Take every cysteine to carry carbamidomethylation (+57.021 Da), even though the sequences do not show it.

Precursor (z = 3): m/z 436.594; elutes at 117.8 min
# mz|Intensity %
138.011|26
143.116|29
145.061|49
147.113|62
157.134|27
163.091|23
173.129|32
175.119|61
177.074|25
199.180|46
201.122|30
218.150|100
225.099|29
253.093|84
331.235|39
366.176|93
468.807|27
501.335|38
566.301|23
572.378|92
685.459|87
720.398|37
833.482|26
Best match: GSIDHILAGLIAK
Certainty: confident, 99%
Chemical formula: C59H102N16O17; Intensity explained: 65%; Observed mass: 1306.760 Da; Stretches of unproven order: G1-S2, I3-I6, G9-L10
Ions assigned:
- 147.113: y1
- 218.150: y2
- 331.235: y3
- 501.335: y5
- 572.378: y6
- 685.459: y7
- 145.061: b2
- 201.122: y2-NH3
- 225.099: DH-CO internal
- 253.093: DH internal
- 366.176: IDH internal

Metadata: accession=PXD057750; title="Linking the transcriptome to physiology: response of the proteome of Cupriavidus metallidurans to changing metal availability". Derived from Cupriavidus metallidurans CH34. Experimental condition: medium: Tris-buffered mineral salt medium with sodium gluconate. Proteins were subjected to digestion with trypsin. Acquisition: HCD on Orbitrap Exploris 480.